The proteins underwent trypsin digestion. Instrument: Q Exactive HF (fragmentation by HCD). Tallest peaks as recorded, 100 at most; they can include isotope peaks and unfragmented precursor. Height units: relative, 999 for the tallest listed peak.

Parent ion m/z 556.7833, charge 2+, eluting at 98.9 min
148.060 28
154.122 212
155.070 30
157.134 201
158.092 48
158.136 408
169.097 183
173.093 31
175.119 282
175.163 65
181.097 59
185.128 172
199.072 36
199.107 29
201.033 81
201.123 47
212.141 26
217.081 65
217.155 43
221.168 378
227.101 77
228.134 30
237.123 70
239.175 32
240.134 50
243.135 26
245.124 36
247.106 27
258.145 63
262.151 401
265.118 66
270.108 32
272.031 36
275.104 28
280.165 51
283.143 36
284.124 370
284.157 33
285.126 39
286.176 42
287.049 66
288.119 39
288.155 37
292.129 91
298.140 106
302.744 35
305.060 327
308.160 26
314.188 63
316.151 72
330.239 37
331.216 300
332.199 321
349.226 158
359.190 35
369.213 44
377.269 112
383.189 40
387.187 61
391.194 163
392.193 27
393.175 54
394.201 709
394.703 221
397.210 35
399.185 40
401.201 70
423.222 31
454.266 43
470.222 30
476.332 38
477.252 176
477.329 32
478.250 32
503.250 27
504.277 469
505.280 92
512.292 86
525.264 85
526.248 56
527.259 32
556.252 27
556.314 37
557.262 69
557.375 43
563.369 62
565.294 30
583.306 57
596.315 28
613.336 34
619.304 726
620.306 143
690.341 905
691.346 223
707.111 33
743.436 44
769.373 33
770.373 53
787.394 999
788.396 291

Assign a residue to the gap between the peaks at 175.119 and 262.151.
The gap comes to 87.032. The residue that fits is serine (S), residue mass 87.032.

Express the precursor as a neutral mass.
It is 1111.552 Da, since (m/z − 1.00728) × 2 gives that value.

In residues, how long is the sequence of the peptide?
Number of residues: 10.

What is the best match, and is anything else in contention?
{"[Gln->pyro-Glu]-QTLPADLESR": 0.99}

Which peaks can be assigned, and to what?
158.092,y1-NH3
169.097,PA internal
175.119,y1
199.072,ES-H2O internal
217.081,ES internal
243.135,LE internal
245.124,y2-NH3
262.151,y2
284.124,PAD internal
285.126,PAD internal 13C
308.160,b3-H2O
391.194,y3
394.201,y7++
394.703,y7++ 13C
397.210,LPAD internal
423.222,b4
504.277,y4
505.280,y4 13C
526.248,PADLE internal
619.304,y5
620.306,y5 13C
690.341,y6
691.346,y6 13C
770.373,y7-NH3
787.394,y7
788.396,y7 13C